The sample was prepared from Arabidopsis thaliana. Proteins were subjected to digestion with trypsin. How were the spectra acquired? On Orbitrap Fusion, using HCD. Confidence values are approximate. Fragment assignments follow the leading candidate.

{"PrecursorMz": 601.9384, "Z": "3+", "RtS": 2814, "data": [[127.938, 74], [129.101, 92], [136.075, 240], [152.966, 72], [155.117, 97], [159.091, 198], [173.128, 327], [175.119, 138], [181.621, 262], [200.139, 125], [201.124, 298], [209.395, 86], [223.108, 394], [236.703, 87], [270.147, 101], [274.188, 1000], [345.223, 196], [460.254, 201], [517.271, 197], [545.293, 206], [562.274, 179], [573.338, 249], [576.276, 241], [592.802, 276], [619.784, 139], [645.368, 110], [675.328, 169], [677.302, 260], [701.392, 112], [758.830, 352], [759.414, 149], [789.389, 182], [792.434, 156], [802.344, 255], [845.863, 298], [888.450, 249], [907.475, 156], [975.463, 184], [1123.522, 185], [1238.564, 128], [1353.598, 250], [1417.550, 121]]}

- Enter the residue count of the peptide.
  Residue count: 15.

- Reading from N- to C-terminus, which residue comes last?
  Arginine [R].

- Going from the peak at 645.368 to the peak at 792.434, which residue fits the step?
  They sit 147.066 apart, and that matches phenylalanine (F) (residue mass 147.068).

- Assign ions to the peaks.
  175.119: y1 +R, 274.188: y2 +V, 517.271: y4 +QD, 645.368: y5 +K, 792.434: y6 +F, 907.475: y7 +D, 1123.522: y9 +SE, 562.274: y9^2+, 1238.564: y10 +D, 619.784: y10^2+, 1353.598: y11 +D, 677.302: y11^2+, 758.830: y12^2+ +Y, 802.344: y13^2+ +S, 845.863: y14^2+ +S, 201.124: b2 +LS, 270.147: b3-H2O, 173.128: a2, 136.075: imm. Y

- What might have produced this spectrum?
  LSSYDDSEDFKQDVR (0.99)